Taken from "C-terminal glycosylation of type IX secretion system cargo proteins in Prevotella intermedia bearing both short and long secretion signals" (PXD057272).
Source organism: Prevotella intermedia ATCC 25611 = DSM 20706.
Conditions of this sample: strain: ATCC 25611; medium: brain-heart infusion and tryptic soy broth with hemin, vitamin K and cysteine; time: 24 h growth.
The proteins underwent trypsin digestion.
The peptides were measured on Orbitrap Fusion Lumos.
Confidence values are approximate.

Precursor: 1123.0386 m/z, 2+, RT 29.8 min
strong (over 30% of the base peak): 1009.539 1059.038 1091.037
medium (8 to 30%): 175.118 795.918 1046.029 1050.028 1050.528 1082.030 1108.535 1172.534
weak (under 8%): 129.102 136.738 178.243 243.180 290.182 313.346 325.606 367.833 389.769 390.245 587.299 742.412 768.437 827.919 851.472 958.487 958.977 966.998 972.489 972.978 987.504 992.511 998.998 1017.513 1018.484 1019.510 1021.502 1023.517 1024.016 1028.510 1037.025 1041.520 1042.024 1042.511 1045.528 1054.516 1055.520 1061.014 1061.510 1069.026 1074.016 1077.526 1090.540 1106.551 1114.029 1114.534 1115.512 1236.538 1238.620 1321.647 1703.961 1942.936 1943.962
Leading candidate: M(ox)TNIDRLM(ox)NDGTFSNLSKR (prob. 90%)
Mods: oxidation on M1 and oxidation on M8 | Monoisotopic mass: 2244.0627 Da | Precursor mass error: -0.0 ppm | Intensity explained: 40% | From protein: Small ribosomal subunit protein uS2 (rpsB, A0A2G9IGJ8) | Residues: 114-132 | Order taken from the database: M1-T2, N3-D5, R6-M8, N9-D10, G11-T12, F13-L16, S17-K18
Peak labels: y1 = 175.12, y3 = 390.25, y7 = 851.47, y9 = 1009.54, y11 = 1238.62, y14^2 = 827.92, y17^2 = 999.00, b10 = 1236.54, y9-NH3 = 992.51, y10-H2O = 1106.55, y12-CH4SO = 1321.65, y14-CH4SO^2 = 795.92, y17-CH4SO^2 = 967.00, b10-CH4SO = 1172.53, precursor-CH4SO^2 = 1091.04, precursor-H2O^2 = 1114.03, precursor-NH3^2 = 1114.53